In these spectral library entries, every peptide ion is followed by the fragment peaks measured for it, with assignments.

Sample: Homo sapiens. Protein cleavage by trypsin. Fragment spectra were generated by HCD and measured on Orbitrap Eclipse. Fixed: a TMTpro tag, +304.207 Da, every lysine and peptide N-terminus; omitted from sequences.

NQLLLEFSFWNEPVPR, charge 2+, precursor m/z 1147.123
110.071 / 16%
115.086 / 11%
120.081 / 27% [imm F]
136.075 / 17%
140.082 / 10%
147.487 / 4%
155.081 / 5%
158.092 / 11% [y1-NH3]
159.091 / 17% [imm W]
167.244 / 5%
169.133 / 13% [int(PV-CO)]
171.113 / 5%
173.149 / 5%
175.119 / 26% [y1]
181.559 / 93%
181.565 / 12%
197.128 / 18% [int(PV)]
199.107 / 7%
200.103 / 7%
200.139 / 8%
203.065 / 5%
203.451 / 5%
212.139 / 8%
215.139 / 5% [int(LE-CO)]
216.098 / 6% [int(NE-CO)]
230.170 / 19%
233.180 / 10%
235.108 / 9% [int(FS)]
239.187 / 8%
240.098 / 6%
242.150 / 8% [int(QL)]
243.109 / 11%
243.134 / 8% [int(LE)]
244.092 / 11% [int(NE)]
248.194 / 6%
254.150 / 5%
255.145 / 59% [y2-NH3]
257.198 / 6%
272.172 / 40% [y2]
276.031 / 5%
284.103 / 7%
301.129 / 11% [int(WN)]
305.214 / 25% [intact tag]
322.240 / 7%
323.224 / 5%
331.180 / 50%
355.124 / 6%
355.180 / 38%
371.239 / 5% [y3]
387.136 / 5%
388.747 / 7%
391.262 / 12% [a1]
402.241 / 6%
419.258 / 51% [b1]
420.241 / 14%
426.820 / 5%
430.172 / 8% [int(WNE)]
436.285 / 9%
451.320 / 15%
468.293 / 100% [y4]
473.304 / 5%
489.840 / 7%
505.284 / 5%
505.330 / 15%
519.321 / 18% [a2]
533.325 / 8%
547.316 / 60% [b2]
579.288 / 19%
579.323 / 6% [y5-H2O]
580.326 / 13%
597.333 / 7% [y5]
632.406 / 17% [a3]
660.400 / 51% [b3]
694.350 / 14% [y6-NH3]
704.410 / 18%
711.378 / 14% [y6]
757.827 / 7%
773.483 / 33% [b4]
786.428 / 8%
795.760 / 6%
803.478 / 10%
886.569 / 23% [b5]
897.457 / 8% [y7]
916.563 / 13%
1015.609 / 13% [b6]
1044.527 / 10% [y8]
1044.618 / 8%
1131.555 / 18% [y9]
1159.646 / 9%
1162.670 / 7% [b7]
1278.624 / 17% [y10]
1279.626 / 32%
1287.638 / 6%
1407.667 / 13% [y11]
1408.672 / 26%
1520.749 / 11% [y12]
1521.752 / 15% [y12 M+1]
1634.837 / 15%
1747.922 / 15%
1875.973 / 9%
How sure: confident, 99%

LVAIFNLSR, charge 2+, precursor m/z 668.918
110.071 / 5%
111.771 / 5%
112.087 / 4% [imm R-NH3]
120.081 / 23% [imm F]
139.649 / 6%
146.419 / 5%
147.038 / 6%
149.966 / 5%
161.482 / 6%
161.547 / 6%
164.659 / 6%
168.923 / 7%
175.119 / 30% [y1]
181.558 / 100%
181.565 / 28%
197.128 / 14%
212.096 / 7%
233.180 / 8%
262.118 / 9%
262.151 / 9% [y2]
265.096 / 9%
331.180 / 38%
339.145 / 13%
355.179 / 20%
363.999 / 7%
375.202 / 7% [int(IFN)]
376.251 / 12%
418.296 / 16% [b1]
446.922 / 7%
451.320 / 23%
502.282 / 16%
506.361 / 8%
517.367 / 14% [b2]
546.357 / 10%
550.388 / 32%
588.404 / 36% [b3]
617.439 / 7%
701.489 / 28% [b4]
704.758 / 9%
719.289 / 8%
820.466 / 17% [y7]
848.556 / 12% [b5]
901.428 / 7%
919.535 / 17% [y8]
962.601 / 8% [b6]
1070.939 / 10%
1104.643 / 8%
1158.667 / 14%
1174.690 / 23%
1175.688 / 70%
1179.698 / 31%
1180.703 / 42%
1181.708 / 51%
How sure: confident, 99%

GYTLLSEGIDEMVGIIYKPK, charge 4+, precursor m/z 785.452
110.071 / 5%
120.080 / 11%
136.075 / 8% [imm Y]
143.118 / 10% [int(GI-CO)]
169.133 / 9%
171.112 / 6% [int(GI)]
181.555 / 4%
181.562 / 27%
183.112 / 5%
197.128 / 10%
203.121 / 3% [int(MV-CO)]
217.081 / 11% [int(SE)]
229.118 / 4% [int(ID)]
230.170 / 13%
231.116 / 3% [int(MV)]
233.180 / 4%
245.076 / 19% [int(DE)]
274.103 / 16% [int(SEG)]
286.139 / 6% [int(GID)]
305.214 / 27% [intact tag]
331.179 / 23%
355.179 / 29%
361.213 / 5%
362.236 / 6% [b1]
369.176 / 3%
370.218 / 5%
376.117 / 6% [int(DEM)]
387.187 / 6% [int(LSEG)]
388.288 / 27%
397.171 / 4%
415.182 / 5% [int(EGID)]
418.298 / 3%
426.761 / 12%
451.320 / 33% [y1]
461.271 / 11%
461.304 / 11%
470.276 / 8%
484.203 / 5%
490.841 / 9% [y3^2]
497.253 / 4%
497.304 / 4% [a2]
502.214 / 5%
525.299 / 15% [b2]
525.793 / 8%
530.362 / 5% [y2-H2O]
532.207 / 4%
535.268 / 9%
547.369 / 5%
548.372 / 100% [y2]
550.386 / 9%
554.303 / 5%
563.309 / 10%
572.372 / 23% [y4^2]
596.372 / 13% [int(YK)]
598.351 / 5% [a3]
608.336 / 14% [b3-H2O]
624.367 / 7%
626.347 / 53% [b3]
628.915 / 15% [y5^2]
631.255 / 4%
634.337 / 13%
663.326 / 11%
685.455 / 4% [y6^2]
685.957 / 5% [y6^2 M+1]
695.406 / 3%
709.456 / 8% [int(IYK)]
711.436 / 9% [a4]
713.968 / 17% [y7^2]
714.468 / 18% [y7^2 M+1]
721.420 / 10% [b4-H2O]
723.421 / 4%
733.380 / 4%
734.365 / 8%
737.450 / 3%
739.431 / 94% [b4]
751.390 / 5%
763.499 / 5% [y8^2]
781.405 / 10%
803.386 / 6%
822.542 / 4% [int(IIYK)]
824.520 / 5% [a5]
841.392 / 4%
842.393 / 5%
851.512 / 5%
852.514 / 66% [b5]
879.561 / 13%
894.489 / 3%
921.535 / 13% [b6-H2O]
939.546 / 19% [b6]
963.511 / 6%
964.512 / 7%
980.673 / 5% [y3]
1050.578 / 4% [b7-H2O]
1068.588 / 13% [b7]
1125.609 / 30% [b8]
1133.555 / 4%
1143.736 / 7% [y4]
1238.696 / 5% [b9]
1271.807 / 4%
1353.722 / 4% [b10]
How sure: confident, 99%

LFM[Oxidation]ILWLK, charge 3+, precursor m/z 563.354
120.080 / 10% [imm F]
121.942 / 2%
159.091 / 39% [imm W]
170.624 / 3%
181.555 / 8%
181.562 / 42%
183.844 / 2%
184.917 / 3%
185.602 / 3%
199.970 / 3%
200.143 / 3%
209.673 / 3%
218.253 / 3%
227.243 / 3%
227.549 / 3%
230.170 / 6%
235.258 / 3%
235.597 / 3%
255.149 / 5%
256.089 / 3%
259.015 / 3%
259.491 / 3%
272.175 / 6%
276.509 / 3%
277.223 / 3%
305.214 / 7% [intact tag]
317.604 / 3%
331.178 / 4%
350.342 / 3%
356.704 / 6%
367.250 / 5%
369.455 / 3%
390.303 / 11% [a1]
418.298 / 36% [b1]
451.319 / 53% [y1]
467.610 / 3%
476.515 / 4%
530.828 / 4%
531.585 / 3%
537.371 / 6% [a2]
543.653 / 3%
565.366 / 100% [b2]
595.731 / 3%
648.403 / 23% [b3-CH4SO]
666.128 / 4%
712.402 / 72% [b3]
733.493 / 6%
750.482 / 22% [y3]
761.487 / 11% [b4-CH4SO]
797.490 / 9% [a4]
825.484 / 29% [b4]
846.991 / 3%
874.570 / 5% [b5-CH4SO]
938.573 / 6% [b5]
1069.276 / 4%
1138.633 / 4%
1536.537 / 4%
How sure: confident, 98%